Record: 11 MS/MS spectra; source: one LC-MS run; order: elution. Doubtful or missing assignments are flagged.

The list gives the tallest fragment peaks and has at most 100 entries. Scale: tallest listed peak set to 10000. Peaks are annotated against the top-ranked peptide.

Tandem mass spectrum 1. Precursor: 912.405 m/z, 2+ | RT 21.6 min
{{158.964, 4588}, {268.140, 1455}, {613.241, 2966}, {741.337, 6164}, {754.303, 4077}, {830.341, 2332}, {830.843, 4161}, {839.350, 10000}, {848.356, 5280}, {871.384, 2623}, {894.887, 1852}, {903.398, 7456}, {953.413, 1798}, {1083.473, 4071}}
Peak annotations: 741.34: y(7), 953.41: y(9) +PD, 871.38: b(7), 1083.47: b(9) +PD, 839.35: b(15)²⁺, 268.14: b(2)-NH3, 830.34: b(15)-H2O²⁺, 830.84: b(15)-NH3²⁺, 903.40: precursor-H2O²⁺
Proposed peptides:
* QREEQAEPDGTEVADK, carrying a sodium ion in place of a proton (+21.982 Da) at an undetermined site (confidence 40%)
Measured neutral mass: 1822.795 Da

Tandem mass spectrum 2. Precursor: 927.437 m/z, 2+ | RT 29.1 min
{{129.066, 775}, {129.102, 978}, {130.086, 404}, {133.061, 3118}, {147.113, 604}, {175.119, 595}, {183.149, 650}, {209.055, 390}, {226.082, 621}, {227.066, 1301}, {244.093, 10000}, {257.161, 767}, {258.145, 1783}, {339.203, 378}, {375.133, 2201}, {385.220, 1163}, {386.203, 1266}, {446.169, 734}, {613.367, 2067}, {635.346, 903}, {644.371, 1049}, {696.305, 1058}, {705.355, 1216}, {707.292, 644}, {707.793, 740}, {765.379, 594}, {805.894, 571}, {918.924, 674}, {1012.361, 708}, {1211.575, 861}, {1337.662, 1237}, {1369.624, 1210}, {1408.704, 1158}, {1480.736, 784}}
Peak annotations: 147.11: y(1) +K, 613.37: y(5), 1337.66: y(11), 1408.70: y(12) +A, 805.89: y(14)²⁺ +MA, 244.09: b(2) +DQ, 375.13: b(3) +M, 446.17: b(4) +A, 1012.36: b(9), 129.10: y(1)-H2O, 130.09: y(1)-NH3, 257.16: y(2)-H2O, 258.15: y(2)-NH3, 385.22: y(3)-H2O, 386.20: y(3)-NH3, 226.08: b(2)-H2O, 227.07: b(2)-NH3, 918.92: precursor-NH3²⁺, 339.20: int. PLQ
Proposed peptides:
* DQMAATEQDKTPLQQK and a sodium ion in place of a proton (+21.982 Da), position not fixed by the fragments (confidence 40%)
Measured neutral mass: 1852.859 Da

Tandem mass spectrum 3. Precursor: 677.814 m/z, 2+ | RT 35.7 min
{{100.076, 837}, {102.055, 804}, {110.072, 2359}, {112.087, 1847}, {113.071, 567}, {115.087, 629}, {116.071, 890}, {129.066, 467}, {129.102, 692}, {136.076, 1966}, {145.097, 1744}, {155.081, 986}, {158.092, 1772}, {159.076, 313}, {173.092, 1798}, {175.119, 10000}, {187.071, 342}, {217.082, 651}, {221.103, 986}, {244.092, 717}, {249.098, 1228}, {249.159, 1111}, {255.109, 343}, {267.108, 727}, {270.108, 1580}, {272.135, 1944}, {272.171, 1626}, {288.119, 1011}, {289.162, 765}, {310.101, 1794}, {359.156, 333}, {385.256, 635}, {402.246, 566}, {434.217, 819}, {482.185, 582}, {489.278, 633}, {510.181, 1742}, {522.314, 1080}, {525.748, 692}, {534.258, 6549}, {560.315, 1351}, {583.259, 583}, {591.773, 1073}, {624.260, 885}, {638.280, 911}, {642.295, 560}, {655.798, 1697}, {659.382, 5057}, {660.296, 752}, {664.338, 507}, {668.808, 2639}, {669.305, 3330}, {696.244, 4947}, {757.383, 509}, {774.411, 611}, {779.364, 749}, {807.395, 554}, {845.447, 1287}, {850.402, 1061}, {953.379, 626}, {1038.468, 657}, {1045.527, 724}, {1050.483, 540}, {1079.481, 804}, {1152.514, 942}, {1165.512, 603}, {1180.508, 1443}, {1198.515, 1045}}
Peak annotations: 175.12: y(1) +R, 289.16: y(2) +N, 402.25: y(3) +L, 489.28: y(4) +S, 560.32: y(5) +A, 659.38: y(6) +V, 774.41: y(7) +D, 845.45: y(8) +A, 1045.53: y(10) +AE, 591.77: y(11)²⁺ +D(+21.98), 642.30: y(12)²⁺ +T, 173.09: b(2) +AT, 310.10: b(3) +D(+21.98), 510.18: b(5) +AE, 696.24: b(7) +AD, 953.38: b(10) +VAS, 1180.51: b(12) +LN, 158.09: y(1)-NH3, 272.14: y(2)-NH3, 757.38: y(7)-NH3, 1165.51: y(11)-NH3, 583.26: y(11)-NH3²⁺, 155.08: b(2)-H2O, 145.10: a(2), 482.19: a(5), 1152.51: a(12), 668.81: precursor-H2O²⁺, 669.31: precursor-NH3²⁺, 159.08: int. AS, 187.07: int. AD, 102.06: E immonium, 112.09: R-NH3 immonium
Proposed peptides:
* ATDAEADVASLNR with a sodium ion in place of a proton (+21.982 Da); the site is not settled (confidence 90%)
Measured neutral mass: 1353.613 Da

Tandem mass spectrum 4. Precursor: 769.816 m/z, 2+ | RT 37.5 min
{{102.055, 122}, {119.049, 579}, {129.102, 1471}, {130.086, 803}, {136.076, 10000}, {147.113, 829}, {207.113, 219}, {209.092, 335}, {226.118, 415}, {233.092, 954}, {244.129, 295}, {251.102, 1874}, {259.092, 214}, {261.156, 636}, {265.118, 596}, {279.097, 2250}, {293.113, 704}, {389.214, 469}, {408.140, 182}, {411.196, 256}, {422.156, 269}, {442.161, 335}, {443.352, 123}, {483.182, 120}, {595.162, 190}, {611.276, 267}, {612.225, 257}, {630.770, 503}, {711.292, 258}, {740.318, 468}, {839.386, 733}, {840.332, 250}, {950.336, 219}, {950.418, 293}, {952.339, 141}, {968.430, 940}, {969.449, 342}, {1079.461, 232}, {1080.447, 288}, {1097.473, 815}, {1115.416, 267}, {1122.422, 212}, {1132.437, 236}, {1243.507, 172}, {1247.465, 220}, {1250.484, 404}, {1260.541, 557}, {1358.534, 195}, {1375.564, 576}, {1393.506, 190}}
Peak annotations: 147.11: y(1) +K, 261.16: y(2) +N, 389.21: y(4) +GA, 611.28: y(6) +AE(+21.98), 740.32: y(7) +E, 839.39: y(8) +V, 968.43: y(9) +E, 1097.47: y(10) +E, 1260.54: y(11) +Y, 630.77: y(11)²⁺, 1375.56: y(12) +D, 279.10: b(2) +YD, 442.16: b(3) +Y, 129.10: y(1)-H2O, 130.09: y(1)-NH3, 244.13: y(2)-NH3, 411.20: y(8)-H2O²⁺, 950.42: y(9)-H2O, 1079.46: y(10)-H2O, 1080.45: y(10)-NH3, 1243.51: y(11)-NH3, 1358.53: y(12)-NH3, 251.10: a(2), 259.09: int. EE, 265.12: int. YE-CO, 293.11: int. YE, 408.14: int. DYE, 422.16: int. YEE, 102.06: E immonium, 136.08: Y immonium
Proposed peptides:
* YDYEEVEAEGANK, carrying a sodium ion in place of a proton (+21.982 Da) at an undetermined site (confidence 90%)
Protein match: Phosphoglucomutase-1 (Pgm1, Q9D0F9)
Species: Mus musculus
Measured neutral mass: 1537.617 Da

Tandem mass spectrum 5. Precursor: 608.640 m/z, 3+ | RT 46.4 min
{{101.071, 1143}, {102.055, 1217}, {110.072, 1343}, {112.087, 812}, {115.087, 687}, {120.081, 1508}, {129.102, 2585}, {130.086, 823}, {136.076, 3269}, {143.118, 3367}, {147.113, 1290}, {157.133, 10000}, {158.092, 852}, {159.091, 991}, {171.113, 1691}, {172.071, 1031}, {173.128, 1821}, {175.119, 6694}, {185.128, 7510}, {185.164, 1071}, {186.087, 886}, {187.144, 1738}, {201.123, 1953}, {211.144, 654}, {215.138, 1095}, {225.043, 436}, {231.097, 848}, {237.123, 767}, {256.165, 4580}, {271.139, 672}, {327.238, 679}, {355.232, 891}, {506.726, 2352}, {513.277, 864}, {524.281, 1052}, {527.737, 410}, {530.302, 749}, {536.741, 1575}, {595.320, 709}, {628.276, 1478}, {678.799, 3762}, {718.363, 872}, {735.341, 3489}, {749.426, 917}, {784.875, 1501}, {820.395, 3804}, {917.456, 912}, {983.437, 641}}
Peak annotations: 175.12: y(1) +R, 530.30: y(5), 718.36: y(7) +GM, 917.46: y(9) +AQ, 527.74: y(10)²⁺ +D(+21.98), 628.28: y(13)²⁺ +SGG, 678.80: y(14)²⁺ +T, 735.34: y(15)²⁺ +L, 784.88: y(16)²⁺ +V, 820.40: y(17)²⁺ +A, 185.13: b(2) +AI, 256.17: b(3) +A, 355.23: b(4) +V, 158.09: y(1)-NH3, 513.28: y(5)-NH3, 157.13: a(2), 327.24: a(4), 143.12: int. AV-CO, 171.11: int. AV, 186.09: int. QG, 187.14: int. LT-CO, 215.14: int. LT, 101.07: Q immonium, 112.09: R-NH3 immonium
Proposed peptides:
* AIAVLTSGGDAQGMNAAVR plus a sodium ion in place of a proton (+21.982 Da), site not determined (confidence 90%)
Protein match: ATP-dependent 6-phosphofructokinase, muscle type (Pfkm, P47857)
Species: Mus musculus
Measured neutral mass: 1822.898 Da

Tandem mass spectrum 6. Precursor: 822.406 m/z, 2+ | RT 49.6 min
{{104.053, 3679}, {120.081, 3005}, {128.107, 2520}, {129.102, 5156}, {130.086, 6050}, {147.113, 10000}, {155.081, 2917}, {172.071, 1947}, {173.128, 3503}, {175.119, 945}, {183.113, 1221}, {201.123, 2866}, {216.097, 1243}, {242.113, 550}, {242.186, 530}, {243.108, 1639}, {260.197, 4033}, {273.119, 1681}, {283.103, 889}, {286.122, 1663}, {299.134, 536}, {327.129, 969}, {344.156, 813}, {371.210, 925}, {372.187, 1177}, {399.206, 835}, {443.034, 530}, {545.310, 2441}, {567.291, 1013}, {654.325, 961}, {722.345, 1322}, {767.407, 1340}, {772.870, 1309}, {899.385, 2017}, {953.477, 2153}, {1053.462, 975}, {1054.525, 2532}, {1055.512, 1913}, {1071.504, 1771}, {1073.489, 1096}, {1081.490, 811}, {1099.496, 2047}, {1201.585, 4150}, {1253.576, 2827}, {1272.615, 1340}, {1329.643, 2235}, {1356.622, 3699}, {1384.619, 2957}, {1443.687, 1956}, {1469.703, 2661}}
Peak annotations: 147.11: y(1) +K, 260.20: y(2) +I, 545.31: y(5) +PGM, 953.48: y(9), 1054.53: y(10) +T, 1201.59: y(11) +F, 1272.62: y(12) +A, 1329.64: y(13) +G, 1443.69: y(14) +N, 722.35: y(14)²⁺, 772.87: y(15)²⁺ +T, 201.12: b(2) +VT, 372.19: b(4) +NG, 899.39: b(9), 1099.50: b(11) +IS, 1253.58: b(13) +PG, 1384.62: b(14) +M, 129.10: y(1)-H2O, 130.09: y(1)-NH3, 242.19: y(2)-H2O, 183.11: b(2)-H2O, 1081.49: b(11)-H2O, 173.13: a(2), 1071.50: a(11), 1356.62: a(14), 155.08: int. PG, 172.07: int. NG, 216.10: int. TN, 242.11: int. SPG, 243.11: int. NGA, 273.12: int. TNG, 286.12: int. PGM, 344.16: int. TNGA, 399.21: int. PGMI, 104.05: M immonium, 120.08: F immonium
Proposed peptides:
* VTNGAFTGEISPGMIK with a sodium ion in place of a proton (+21.982 Da); the site is not settled (confidence 90%)
Protein match: Triosephosphate isomerase (Tpi1, P17751)
Species: Mus musculus
Measured neutral mass: 1642.797 Da

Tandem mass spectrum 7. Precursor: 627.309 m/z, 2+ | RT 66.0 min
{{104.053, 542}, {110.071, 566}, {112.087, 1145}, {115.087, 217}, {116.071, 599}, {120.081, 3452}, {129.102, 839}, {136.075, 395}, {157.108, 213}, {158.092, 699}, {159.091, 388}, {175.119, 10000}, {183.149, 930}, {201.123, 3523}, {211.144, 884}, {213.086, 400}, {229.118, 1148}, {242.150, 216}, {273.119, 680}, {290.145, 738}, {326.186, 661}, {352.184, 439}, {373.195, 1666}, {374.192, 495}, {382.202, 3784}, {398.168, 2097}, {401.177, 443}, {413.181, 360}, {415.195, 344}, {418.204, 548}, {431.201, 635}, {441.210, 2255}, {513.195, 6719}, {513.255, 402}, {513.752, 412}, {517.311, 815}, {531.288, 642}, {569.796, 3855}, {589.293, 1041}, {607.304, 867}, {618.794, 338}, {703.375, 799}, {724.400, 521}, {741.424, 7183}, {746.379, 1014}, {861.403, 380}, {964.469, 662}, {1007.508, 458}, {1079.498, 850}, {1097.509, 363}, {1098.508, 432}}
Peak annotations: no ion series assigned
Proposed peptides: unassigned
Measured neutral mass: 1252.603 Da

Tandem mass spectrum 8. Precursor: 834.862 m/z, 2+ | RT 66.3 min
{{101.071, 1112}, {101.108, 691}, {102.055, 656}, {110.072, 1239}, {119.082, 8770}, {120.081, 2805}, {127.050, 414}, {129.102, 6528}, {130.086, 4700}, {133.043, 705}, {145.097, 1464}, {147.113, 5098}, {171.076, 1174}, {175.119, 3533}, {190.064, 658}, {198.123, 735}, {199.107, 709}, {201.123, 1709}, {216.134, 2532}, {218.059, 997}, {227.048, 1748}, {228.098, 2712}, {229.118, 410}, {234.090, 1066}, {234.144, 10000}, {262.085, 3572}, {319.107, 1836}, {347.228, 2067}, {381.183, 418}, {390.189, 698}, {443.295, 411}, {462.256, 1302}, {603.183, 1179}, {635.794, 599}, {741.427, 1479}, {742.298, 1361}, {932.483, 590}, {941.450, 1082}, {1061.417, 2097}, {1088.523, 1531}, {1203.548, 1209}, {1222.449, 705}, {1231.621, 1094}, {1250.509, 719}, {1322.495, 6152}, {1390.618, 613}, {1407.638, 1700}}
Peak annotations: 147.11: y(1) +K, 234.14: y(2) +S, 347.23: y(3) +I, 462.26: y(4) +D, 941.45: y(9), 1088.52: y(10) +F, 1203.55: y(11) +D, 1407.64: y(13) +GF, 262.09: b(2) +TC(+57.02), 319.11: b(3) +G, 1322.50: b(12), 129.10: y(1)-H2O, 130.09: y(1)-NH3, 216.13: y(2)-H2O, 1390.62: y(13)-NH3, 234.09: a(2), 190.06: int. C(+57.02)G-CO, 201.12: int. IS, 218.06: int. C(+57.02)G, 229.12: int. DI, 101.11: K immonium, 120.08: F immonium, 133.04: C(cam) immonium
Proposed peptides:
* TC(+57.02)GFDFSGALEDISK and a sodium ion in place of a proton (+21.982 Da), position not fixed by the fragments (confidence 90%)
Protein match: Aspartate aminotransferase, mitochondrial (Got2, P05202)
Species: Mus musculus
Measured neutral mass: 1667.709 Da

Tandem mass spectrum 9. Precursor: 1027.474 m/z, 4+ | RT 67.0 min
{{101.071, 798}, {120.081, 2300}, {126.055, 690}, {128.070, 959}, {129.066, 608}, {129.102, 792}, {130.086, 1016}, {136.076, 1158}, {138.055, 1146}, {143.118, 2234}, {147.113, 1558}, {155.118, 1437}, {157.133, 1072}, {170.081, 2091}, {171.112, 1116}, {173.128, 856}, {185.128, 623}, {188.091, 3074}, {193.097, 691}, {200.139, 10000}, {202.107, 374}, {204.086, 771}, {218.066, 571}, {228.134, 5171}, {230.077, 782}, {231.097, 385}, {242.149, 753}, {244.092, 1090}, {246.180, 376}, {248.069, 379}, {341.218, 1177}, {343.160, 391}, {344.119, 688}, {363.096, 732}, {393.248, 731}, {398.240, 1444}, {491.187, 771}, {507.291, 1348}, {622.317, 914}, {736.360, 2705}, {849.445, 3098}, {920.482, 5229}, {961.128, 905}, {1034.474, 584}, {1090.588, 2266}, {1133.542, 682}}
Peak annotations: 147.11: y(1) +K, 246.18: y(2) +V, 393.25: y(3) +F, 507.29: y(4) +N, 622.32: y(5) +D, 736.36: y(6) +N, 849.45: y(7) +L, 920.48: y(8) +A, 1090.59: y(10) +GI, 228.13: b(2) +(+57.02)-GI, 341.22: b(3) +L, 398.24: b(4) +G, 1034.47: b(9), 1133.54: b(10) +V, 129.10: y(1)-H2O, 130.09: y(1)-NH3, 200.14: a(2), 129.07: int. AG, 143.12: int. LG-CO, 157.13: int. IA-CO, 171.11: int. LG, 185.13: int. IA, 230.08: int. ND, 231.10: int. TE, 242.15: int. AGI, 244.09: int. DQ, 248.07: int. SC(+57.02), 343.16: int. DQV, 344.12: int. NDN, 363.10: int. SC(+57.02)D, 491.19: int. NDNF, 101.07: Q immonium, 120.08: F immonium, 136.08: Y immonium
Proposed peptides:
* (+57.02)-GILGYTEDQVVSC(+57.02)DFNSNSHSSTFDAGAGIALNDNFVK (confidence 40%)
Measured neutral mass: 4105.867 Da

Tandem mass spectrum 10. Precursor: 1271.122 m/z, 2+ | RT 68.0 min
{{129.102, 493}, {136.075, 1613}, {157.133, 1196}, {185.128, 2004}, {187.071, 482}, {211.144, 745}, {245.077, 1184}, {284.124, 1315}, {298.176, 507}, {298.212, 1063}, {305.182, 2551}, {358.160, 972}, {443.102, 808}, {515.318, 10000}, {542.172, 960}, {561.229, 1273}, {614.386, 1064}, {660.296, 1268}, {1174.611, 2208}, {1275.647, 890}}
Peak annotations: 305.18: y(3) +SAK, 515.32: y(5) +PL, 614.39: y(6) +V, 1174.61: y(11), 1275.65: y(12) +T, 185.13: b(2) +AL, 298.21: b(3) +I, 129.10: y(1)-H2O, 157.13: a(2), 187.07: int. EG, 211.14: int. PL, 245.08: int. ED, 284.12: int. PDA, 298.18: int. PLS, 358.16: int. IED, 561.23: int. PDAYN, 660.30: int. PDAYNV, 136.08: Y immonium
Proposed peptides:
* ALIEDEGEYVFTPDAYNVPLSAK (confidence 90%)
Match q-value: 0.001
Protein match: Myosin-binding protein C, slow-type (Mybpc1, A0A571BEN1)
Species: Mus musculus
Measured neutral mass: 2540.229 Da
Termini: one end was not made by the enzyme

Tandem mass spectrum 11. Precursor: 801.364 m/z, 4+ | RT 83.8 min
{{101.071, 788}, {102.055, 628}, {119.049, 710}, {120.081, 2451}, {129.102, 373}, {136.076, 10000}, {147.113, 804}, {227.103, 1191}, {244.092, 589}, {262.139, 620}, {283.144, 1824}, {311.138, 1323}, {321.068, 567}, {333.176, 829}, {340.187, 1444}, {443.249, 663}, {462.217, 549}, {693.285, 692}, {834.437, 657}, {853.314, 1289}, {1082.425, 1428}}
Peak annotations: 147.11: y(1) +K, 262.14: y(2) +D, 333.18: y(3) +A, 462.22: y(4) +E, 693.29: y(6) +C(+57.02)A, 853.31: y(7) +C(+57.02), 1082.43: y(9) +TQ, 311.14: b(2) +FY, 834.44: b(7), 129.10: y(1)-H2O, 283.14: a(2), 227.10: int. PE, 244.09: int. NE, 321.07: int. C(+57.02)C(+57.02), 340.19: int. PEL, 101.07: Q immonium, 102.06: E immonium, 120.08: F immonium, 136.08: Y immonium
Proposed peptides:
* FYAPELLYYAEQYNEILTQC(+57.02)C(+57.02)AEADK (confidence 90%)
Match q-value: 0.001
Protein match: Albumin (Alb, P07724)
Species: Mus musculus
Measured neutral mass: 3201.427 Da
Termini: one end was not made by the enzyme

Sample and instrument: Taxon: Mus musculus. The protein sample was treated with trypsin for digestion. The experiment used Q Exactive as its mass spectrometer.